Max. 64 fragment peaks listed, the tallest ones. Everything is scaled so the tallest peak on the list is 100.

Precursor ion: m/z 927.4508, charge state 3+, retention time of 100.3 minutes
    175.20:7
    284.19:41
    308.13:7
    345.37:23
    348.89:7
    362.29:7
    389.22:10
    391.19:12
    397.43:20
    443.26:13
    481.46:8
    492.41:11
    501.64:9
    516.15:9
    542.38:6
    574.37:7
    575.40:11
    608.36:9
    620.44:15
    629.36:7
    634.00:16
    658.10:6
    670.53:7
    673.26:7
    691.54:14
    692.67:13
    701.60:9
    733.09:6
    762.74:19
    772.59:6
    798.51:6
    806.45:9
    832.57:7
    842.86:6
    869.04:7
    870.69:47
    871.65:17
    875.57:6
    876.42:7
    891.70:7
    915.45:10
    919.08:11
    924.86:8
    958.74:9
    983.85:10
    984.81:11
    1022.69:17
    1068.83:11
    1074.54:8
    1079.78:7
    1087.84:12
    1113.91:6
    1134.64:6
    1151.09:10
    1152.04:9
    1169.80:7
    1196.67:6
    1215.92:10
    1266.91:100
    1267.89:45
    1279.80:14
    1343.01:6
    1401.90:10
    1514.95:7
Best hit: GEFPDDVQEQANAIPGEIPEEALVGR [tentative, 60%]
Ion assignments: [(175.20, "y1"), (492.41, "y9++"), (634.00, "y12++"), (701.60, "b13++"), (806.45, "b15++"), (870.69, "y8"), (871.65, "y8 iso1"), (983.85, "y9"), (1169.80, "y11"), (1266.91, "y12"), (1267.89, "y12 iso1"), (1401.90, "b13"), (1514.95, "b14")]

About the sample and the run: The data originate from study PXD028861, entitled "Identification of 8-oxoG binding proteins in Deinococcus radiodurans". The sample comes from Deinococcus radiodurans R1 = ATCC 13939 = DSM 20539. The sample: strain: R1 (ATCC 13939); material: whole-cell lysate; genotype: wild type; treatment: 8-oxoG-modified RNA bait; medium: TGY; time: harvested at OD600 0.8; extract: RNA affinity pull-down eluate. Proteolysis was carried out with trypsin. The spectra were recorded with HCD fragmentation. Fragments were measured at unit resolution, so match them within 0.5 m/z.